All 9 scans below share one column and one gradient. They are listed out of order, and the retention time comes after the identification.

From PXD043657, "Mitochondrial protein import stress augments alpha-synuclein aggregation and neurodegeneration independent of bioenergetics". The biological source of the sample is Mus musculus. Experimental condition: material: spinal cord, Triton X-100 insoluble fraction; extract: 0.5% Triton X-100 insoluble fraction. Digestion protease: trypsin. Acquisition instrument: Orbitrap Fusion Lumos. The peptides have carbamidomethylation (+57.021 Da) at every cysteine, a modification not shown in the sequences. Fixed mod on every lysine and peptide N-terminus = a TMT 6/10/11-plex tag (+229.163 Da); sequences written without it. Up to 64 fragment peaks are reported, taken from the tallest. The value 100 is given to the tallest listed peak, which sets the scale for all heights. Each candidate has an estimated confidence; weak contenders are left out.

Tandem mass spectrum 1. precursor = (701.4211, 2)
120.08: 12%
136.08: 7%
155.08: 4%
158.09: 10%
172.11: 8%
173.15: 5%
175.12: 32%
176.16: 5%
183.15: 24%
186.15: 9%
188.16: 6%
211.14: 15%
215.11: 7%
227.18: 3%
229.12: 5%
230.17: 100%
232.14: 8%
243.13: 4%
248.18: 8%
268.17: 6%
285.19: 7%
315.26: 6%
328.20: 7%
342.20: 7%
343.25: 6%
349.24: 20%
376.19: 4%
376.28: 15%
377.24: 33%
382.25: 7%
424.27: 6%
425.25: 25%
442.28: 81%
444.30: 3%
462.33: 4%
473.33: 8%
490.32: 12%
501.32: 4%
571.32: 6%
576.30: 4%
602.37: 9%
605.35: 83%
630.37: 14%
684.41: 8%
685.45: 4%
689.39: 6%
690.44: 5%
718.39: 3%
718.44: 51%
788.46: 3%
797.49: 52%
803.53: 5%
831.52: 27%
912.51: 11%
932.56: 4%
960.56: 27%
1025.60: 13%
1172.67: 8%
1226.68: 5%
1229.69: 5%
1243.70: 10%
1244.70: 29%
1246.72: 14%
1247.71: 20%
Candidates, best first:
1. FLDLLEPLGR (prob. 99%)
Fragment annotation: 120.08 immonium F, 158.09 y(1)-NH3, 175.12 y(1), 183.15 internal PL-CO, 211.14 internal PL, 215.11 y(2)-NH3, 227.18 internal LL, 229.12 internal LD, 230.17 intact tag, 232.14 y(2), 243.13 internal LE, 268.17 internal PLG, 328.20 y(3)-NH3, 342.20 internal LDL, 349.24 a(1), 377.24 b(1), 424.27 y(4)-H2O, 425.25 y(4)-NH3, 442.28 y(4), 462.33 a(2), 490.32 b(2), 571.32 y(5), 605.35 b(3), 684.41 y(6), 690.44 a(4), 718.44 b(4), 797.49 y(7), 803.53 a(5), 831.52 b(5), 912.51 y(8), 932.56 a(6), 960.56 b(6), 1025.60 y(9)
RT (min): 126.0

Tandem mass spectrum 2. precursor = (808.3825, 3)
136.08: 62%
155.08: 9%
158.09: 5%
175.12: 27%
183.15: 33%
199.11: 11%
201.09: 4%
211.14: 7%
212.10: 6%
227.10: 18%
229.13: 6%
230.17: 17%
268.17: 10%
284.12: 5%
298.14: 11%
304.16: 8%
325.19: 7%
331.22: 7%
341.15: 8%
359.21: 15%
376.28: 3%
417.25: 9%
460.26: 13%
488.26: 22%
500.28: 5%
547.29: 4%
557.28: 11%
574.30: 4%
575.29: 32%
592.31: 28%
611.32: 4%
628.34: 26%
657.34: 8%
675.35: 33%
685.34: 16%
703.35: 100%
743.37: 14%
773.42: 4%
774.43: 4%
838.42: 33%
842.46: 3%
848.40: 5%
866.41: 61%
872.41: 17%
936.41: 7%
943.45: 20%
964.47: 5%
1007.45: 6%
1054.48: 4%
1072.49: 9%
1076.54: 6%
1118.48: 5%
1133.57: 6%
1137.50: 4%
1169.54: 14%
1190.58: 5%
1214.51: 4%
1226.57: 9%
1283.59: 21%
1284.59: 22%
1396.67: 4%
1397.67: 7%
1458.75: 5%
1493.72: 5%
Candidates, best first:
1. EESQYPLGGPEAEDQM[Oxidation]LER (prob. 99%)
Fragment annotation: 136.08 immonium Y, 155.08 internal GP, 158.09 y(1)-NH3, 175.12 y(1), 183.15 internal PL-CO, 199.11 internal PE-CO, 201.09 internal EA, 211.14 internal PL, 212.10 internal GGP, 227.10 internal PE, 230.17 intact tag, 268.17 internal PLG, 284.12 internal GPE, 298.14 internal PEA, 304.16 y(2), 325.19 internal PLGG, 331.22 a(1), 341.15 internal GGPE, 359.21 b(1), 417.25 y(3), 460.26 a(2), 488.26 b(2), 500.28 y(4)-CH4SO, 547.29 a(3), 557.28 b(3)-H2O, 575.29 b(3), 628.34 y(5)-CH4SO, 675.35 a(4), 685.34 b(4)-H2O, 703.35 b(4), 743.37 y(6)-CH4SO, 838.42 a(5), 848.40 b(5)-H2O, 866.41 b(5), 872.41 y(7)-CH4SO, 936.41 y(7), 943.45 y(8)-CH4SO, 1007.45 y(8), 1072.49 y(9)-CH4SO, 1076.54 b(7), 1118.48 y(9)-H2O, 1133.57 b(8), 1169.54 y(10)-CH4SO, 1190.58 b(9), 1226.57 y(11)-CH4SO, 1283.59 y(12)-CH4SO, 1284.59 y(12)-CH4SO iso1, 1396.67 y(13)-CH4SO, 1493.72 y(14)-CH4SO
RT (min): 81.6

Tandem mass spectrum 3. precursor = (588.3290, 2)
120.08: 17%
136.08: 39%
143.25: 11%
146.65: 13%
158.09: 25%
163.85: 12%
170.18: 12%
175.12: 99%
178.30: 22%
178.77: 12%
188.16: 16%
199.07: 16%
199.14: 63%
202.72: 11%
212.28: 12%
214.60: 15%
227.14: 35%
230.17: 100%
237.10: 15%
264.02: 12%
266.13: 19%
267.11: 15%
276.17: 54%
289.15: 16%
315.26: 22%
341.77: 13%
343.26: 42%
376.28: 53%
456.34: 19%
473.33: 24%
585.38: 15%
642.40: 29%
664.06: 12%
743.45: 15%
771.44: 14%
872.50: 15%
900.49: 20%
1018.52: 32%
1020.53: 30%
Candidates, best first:
1. LLEGEETR (prob. 99%)
Fragment annotation: 158.09 y(1)-NH3, 175.12 y(1), 230.17 intact tag, 276.17 y(2), 315.26 a(1), 343.26 b(1), 456.34 b(2), 585.38 b(3), 642.40 b(4), 743.45 a(5), 771.44 b(5), 872.50 a(6), 900.49 b(6)
RT (min): 102.4

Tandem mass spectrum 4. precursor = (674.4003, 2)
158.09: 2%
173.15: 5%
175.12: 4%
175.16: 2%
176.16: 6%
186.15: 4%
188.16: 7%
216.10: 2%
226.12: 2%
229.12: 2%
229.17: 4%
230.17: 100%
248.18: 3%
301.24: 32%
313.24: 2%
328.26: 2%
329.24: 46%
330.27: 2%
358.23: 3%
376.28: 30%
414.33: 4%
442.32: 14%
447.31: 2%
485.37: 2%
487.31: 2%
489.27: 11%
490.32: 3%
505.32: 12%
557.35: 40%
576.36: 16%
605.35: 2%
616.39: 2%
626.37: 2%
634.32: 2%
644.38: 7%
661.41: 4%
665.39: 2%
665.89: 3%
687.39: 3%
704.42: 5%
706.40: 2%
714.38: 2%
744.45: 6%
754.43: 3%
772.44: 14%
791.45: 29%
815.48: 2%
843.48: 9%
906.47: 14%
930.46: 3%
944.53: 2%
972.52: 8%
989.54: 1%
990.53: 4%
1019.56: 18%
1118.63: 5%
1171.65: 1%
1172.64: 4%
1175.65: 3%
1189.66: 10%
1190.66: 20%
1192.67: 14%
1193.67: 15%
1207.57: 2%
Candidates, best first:
1. VIDSQAEK (prob. 99%)
Fragment annotation: 216.10 internal SQ, 229.12 internal ID, 230.17 intact tag, 301.24 a(1), 329.24 b(1), 376.28 y(1), 414.33 a(2), 442.32 b(2), 487.31 y(2)-H2O, 505.32 y(2), 557.35 b(3), 576.36 y(3), 616.39 a(4), 626.37 b(4)-H2O, 644.38 b(4), 665.39 p-H2O²⁺, 665.89 p-NH3²⁺, 687.39 y(4)-NH3, 704.42 y(4), 744.45 a(5), 754.43 b(5)-H2O, 772.44 b(5), 791.45 y(5), 815.48 a(6), 843.48 b(6), 906.47 y(6), 944.53 a(7), 972.52 b(7), 1019.56 y(7)
RT (min): 53.9

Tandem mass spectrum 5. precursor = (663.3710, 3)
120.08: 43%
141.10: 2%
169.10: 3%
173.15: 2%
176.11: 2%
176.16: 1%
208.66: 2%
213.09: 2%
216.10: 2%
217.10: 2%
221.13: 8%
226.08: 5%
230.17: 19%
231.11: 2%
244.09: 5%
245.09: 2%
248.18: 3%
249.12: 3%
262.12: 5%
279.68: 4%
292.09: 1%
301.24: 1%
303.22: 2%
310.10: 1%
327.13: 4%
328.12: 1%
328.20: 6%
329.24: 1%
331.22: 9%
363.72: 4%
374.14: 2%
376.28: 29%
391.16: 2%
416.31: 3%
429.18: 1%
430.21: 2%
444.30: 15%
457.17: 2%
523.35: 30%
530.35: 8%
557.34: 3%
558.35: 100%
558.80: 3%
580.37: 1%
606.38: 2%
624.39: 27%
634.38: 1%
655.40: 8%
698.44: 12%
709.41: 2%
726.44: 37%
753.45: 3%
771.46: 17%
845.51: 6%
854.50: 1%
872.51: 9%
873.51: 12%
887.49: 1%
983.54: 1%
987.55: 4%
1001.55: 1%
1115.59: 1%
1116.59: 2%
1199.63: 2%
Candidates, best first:
1. TLNPAFNETFTFK (prob. 99%)
Fragment annotation: 120.08 immonium F, 141.10 internal PA-CO, 169.10 internal PA, 216.10 internal NE-CO, 221.13 internal TF-CO, 226.08 internal NE-H2O, 230.17 intact tag, 231.11 internal TF-H2O, 244.09 internal NE, 249.12 internal TF, 262.12 internal FN, 303.22 a(1), 331.22 b(1), 376.28 y(1), 391.16 internal FNE, 416.31 a(2), 430.21 internal NPAF, 444.30 b(2), 523.35 y(2), 530.35 a(3), 558.35 b(3), 606.38 y(3)-H2O, 624.39 y(3), 655.40 b(4), 698.44 a(5), 709.41 b(5)-NH3, 726.44 b(5), 753.45 y(4)-H2O, 771.46 y(4), 845.51 a(6), 854.50 y(5)-H2O, 872.51 y(5), 873.51 b(6), 983.54 y(6)-H2O, 987.55 b(7), 1001.55 y(6), 1115.59 y(7), 1116.59 b(8), 1199.63 b(9)-H2O
RT (min): 105.8

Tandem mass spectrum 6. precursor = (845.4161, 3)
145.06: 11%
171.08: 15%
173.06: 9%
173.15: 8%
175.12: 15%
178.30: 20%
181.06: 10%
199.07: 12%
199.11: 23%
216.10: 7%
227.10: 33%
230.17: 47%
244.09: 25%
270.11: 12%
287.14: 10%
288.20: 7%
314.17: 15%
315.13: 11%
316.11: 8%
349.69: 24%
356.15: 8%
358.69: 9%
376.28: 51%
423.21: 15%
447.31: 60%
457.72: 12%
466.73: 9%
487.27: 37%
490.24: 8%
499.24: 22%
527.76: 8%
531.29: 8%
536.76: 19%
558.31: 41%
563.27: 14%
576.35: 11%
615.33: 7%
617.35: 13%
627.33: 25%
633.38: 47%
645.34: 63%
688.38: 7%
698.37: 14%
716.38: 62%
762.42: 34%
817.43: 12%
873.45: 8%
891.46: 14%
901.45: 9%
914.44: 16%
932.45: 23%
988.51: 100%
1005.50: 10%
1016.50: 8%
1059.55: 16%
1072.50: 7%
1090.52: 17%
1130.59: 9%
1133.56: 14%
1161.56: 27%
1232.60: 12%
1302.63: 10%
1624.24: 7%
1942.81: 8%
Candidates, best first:
1. AGEASAESTGAADGAAPEEGEAK (prob. 99%)
Fragment annotation: 145.06 internal DG-CO, 173.06 internal DG, 199.11 internal PE-CO, 227.10 internal PE, 230.17 intact tag, 244.09 internal ADG, 315.13 internal GAAD, 316.11 internal EEG, 356.15 internal PEE, 376.28 y(1), 447.31 y(2), 487.27 b(3), 558.31 b(4), 576.35 y(3), 617.35 a(5), 627.33 b(5)-H2O, 633.38 y(4), 645.34 b(5), 688.38 a(6), 698.37 b(6)-H2O, 716.38 b(6), 762.42 y(5), 873.45 y(6)-H2O, 891.46 y(6), 914.44 b(8)-H2O, 932.45 b(8), 988.51 y(7), 1059.55 y(8), 1072.50 b(10)-H2O, 1090.52 b(10), 1130.59 y(9), 1133.56 a(11), 1161.56 b(11), 1232.60 b(12), 1302.63 y(11)
RT (min): 54.4

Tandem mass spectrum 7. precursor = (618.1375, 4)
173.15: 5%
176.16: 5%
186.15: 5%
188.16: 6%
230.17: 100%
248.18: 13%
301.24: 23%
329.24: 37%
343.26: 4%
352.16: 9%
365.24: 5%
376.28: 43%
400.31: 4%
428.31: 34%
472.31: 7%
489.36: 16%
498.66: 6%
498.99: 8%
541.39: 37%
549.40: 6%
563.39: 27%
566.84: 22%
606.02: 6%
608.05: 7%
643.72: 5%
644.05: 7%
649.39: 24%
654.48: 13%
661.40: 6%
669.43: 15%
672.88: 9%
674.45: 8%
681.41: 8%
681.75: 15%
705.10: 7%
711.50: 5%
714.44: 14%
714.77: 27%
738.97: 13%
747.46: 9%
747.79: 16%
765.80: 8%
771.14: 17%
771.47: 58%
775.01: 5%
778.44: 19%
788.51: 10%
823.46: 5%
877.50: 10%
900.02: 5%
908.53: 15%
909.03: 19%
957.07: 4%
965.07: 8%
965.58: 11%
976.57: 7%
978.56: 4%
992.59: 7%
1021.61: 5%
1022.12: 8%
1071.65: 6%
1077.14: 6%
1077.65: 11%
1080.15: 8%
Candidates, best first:
1. VVLIGGKPDRVVECIK (prob. 99%)
Fragment annotation: 230.17 intact tag, 301.24 a(1), 329.24 b(1), 376.28 y(1), 400.31 a(2), 428.31 b(2), 472.31 internal GGK, 489.36 y(2), 498.66 b(10)³⁺, 498.99 b(10)³⁺ iso1, 541.39 b(3), 563.39 b(7)²⁺, 566.84 y(7)²⁺, 606.02 y(12)³⁺, 643.72 y(13)³⁺, 644.05 y(13)³⁺ iso1, 649.39 y(3), 654.48 b(4), 669.43 b(9)²⁺, 672.88 y(9)²⁺, 681.41 y(14)³⁺, 681.75 y(14)³⁺ iso1, 711.50 b(5), 714.44 y(15)³⁺, 714.77 y(15)³⁺ iso1, 738.97 b(10)-NH3²⁺, 778.44 y(4), 788.51 b(11)-NH3²⁺, 877.50 y(5), 900.02 y(12)-NH3²⁺, 908.53 y(12)²⁺, 909.03 y(12)²⁺ iso1, 965.07 y(13)²⁺, 965.58 y(13)²⁺ iso1, 976.57 y(6), 1021.61 y(14)²⁺, 1022.12 y(14)²⁺ iso1
RT (min): 87.6

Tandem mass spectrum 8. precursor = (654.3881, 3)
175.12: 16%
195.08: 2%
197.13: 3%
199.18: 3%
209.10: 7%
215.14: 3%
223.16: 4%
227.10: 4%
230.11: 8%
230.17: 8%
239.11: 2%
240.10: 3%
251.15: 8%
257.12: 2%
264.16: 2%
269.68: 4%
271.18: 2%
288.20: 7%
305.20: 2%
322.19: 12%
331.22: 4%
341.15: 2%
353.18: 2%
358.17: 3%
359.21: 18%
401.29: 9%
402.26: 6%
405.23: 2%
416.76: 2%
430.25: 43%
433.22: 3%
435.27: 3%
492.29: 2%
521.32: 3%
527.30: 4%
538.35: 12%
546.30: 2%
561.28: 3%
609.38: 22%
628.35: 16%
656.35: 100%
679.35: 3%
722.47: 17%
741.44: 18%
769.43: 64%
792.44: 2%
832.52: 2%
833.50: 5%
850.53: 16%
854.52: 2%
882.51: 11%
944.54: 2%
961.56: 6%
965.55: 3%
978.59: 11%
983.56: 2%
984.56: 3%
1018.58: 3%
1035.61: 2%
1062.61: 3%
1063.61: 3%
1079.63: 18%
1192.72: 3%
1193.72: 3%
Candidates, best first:
1. EAPELITQQLAHLLR (prob. 99%)
Fragment annotation: 175.12 y(1), 197.13 internal IT-H2O, 209.10 internal AH, 215.14 internal IT, 223.16 internal HL-CO, 227.10 internal PE, 230.11 internal TQ, 230.17 intact tag, 251.15 internal HL, 257.12 internal QQ, 269.68 y(4)²⁺, 271.18 y(2)-NH3, 288.20 y(2), 305.20 y(5)²⁺, 322.19 internal LAH, 331.22 a(1), 358.17 internal TQQ, 359.21 b(1), 401.29 y(3), 402.26 a(2), 430.25 b(2), 435.27 internal LAHL, 521.32 y(4)-NH3, 527.30 b(3), 538.35 y(4), 609.38 y(5), 628.35 a(4), 656.35 b(4), 722.47 y(6), 741.44 a(5), 769.43 b(5), 833.50 y(7)-NH3, 850.53 y(7), 854.52 a(6), 882.51 b(6), 961.56 y(8)-NH3, 965.55 b(7)-H2O, 978.59 y(8), 983.56 b(7), 984.56 b(7) iso1, 1062.61 y(9)-NH3, 1063.61 y(9)-NH3 iso1, 1079.63 y(9), 1192.72 y(10), 1193.72 y(10) iso1
RT (min): 122.0

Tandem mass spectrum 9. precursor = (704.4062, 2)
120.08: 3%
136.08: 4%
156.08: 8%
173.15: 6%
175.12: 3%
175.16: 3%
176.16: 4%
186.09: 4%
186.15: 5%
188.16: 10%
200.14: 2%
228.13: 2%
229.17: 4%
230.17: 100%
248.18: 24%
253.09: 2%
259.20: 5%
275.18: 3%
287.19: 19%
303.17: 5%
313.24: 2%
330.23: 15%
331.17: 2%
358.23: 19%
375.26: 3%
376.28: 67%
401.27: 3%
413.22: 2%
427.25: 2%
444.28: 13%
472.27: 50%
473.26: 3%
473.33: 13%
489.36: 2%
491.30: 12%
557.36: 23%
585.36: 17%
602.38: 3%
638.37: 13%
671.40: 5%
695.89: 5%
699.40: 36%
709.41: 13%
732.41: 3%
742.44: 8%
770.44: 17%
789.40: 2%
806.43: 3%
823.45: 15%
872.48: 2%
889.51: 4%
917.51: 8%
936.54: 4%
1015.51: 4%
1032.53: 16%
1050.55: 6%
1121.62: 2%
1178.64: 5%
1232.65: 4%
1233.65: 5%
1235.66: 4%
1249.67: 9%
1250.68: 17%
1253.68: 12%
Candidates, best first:
1. GANINAFDK (prob. 99%)
Fragment annotation: 120.08 immonium F, 186.09 internal AN, 200.14 internal NI-CO, 228.13 internal NI, 230.17 intact tag, 259.20 a(1), 287.19 b(1), 330.23 a(2), 358.23 b(2), 376.28 y(1), 413.22 internal ANIN, 444.28 a(3), 472.27 b(3), 491.30 y(2), 557.36 a(4), 585.36 b(4), 638.37 y(3), 671.40 a(5), 695.89 p-NH3²⁺, 699.40 b(5), 709.41 y(4), 742.44 a(6), 770.44 b(6), 806.43 y(5)-NH3, 823.45 y(5), 889.51 a(7), 917.51 b(7), 936.54 y(6), 1015.51 b(8)-NH3, 1032.53 b(8), 1121.62 y(8)
RT (min): 77.1